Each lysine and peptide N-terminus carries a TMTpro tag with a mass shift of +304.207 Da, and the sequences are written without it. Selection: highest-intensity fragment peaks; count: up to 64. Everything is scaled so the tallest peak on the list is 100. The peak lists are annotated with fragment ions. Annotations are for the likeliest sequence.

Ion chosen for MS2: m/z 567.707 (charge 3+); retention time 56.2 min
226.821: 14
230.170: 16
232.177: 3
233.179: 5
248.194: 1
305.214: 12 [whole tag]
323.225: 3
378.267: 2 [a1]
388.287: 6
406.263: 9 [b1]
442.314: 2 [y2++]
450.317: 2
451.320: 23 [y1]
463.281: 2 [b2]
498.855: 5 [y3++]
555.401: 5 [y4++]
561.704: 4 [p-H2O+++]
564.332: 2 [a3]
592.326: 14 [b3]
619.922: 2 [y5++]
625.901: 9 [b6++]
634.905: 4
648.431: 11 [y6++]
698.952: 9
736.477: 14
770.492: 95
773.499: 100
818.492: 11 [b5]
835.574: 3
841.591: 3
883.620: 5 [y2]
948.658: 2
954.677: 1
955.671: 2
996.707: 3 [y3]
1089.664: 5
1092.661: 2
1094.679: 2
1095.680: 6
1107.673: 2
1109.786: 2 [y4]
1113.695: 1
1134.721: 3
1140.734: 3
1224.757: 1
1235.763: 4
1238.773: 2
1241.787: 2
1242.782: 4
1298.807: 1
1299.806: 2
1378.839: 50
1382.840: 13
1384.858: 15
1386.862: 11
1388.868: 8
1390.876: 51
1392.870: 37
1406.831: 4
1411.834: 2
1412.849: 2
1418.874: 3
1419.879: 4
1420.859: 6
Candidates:
1. TGELLKK - 0.50
2. TGEILKK - 0.50
Mass alone cannot separate the I and L versions.

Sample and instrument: The biological material was derived from Bdellovibrio bacteriovorus HD100. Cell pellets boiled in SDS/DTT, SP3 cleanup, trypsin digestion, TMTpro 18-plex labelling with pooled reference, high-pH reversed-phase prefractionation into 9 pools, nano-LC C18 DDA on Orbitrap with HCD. Conditions of this sample: strain: HD100 and K-12 MG1655; material: cell pellet; genotype: wild type; medium: Ca/HEPES buffer. Digestion protease: trypsin. Mass spectrometer: Orbitrap Fusion Lumos.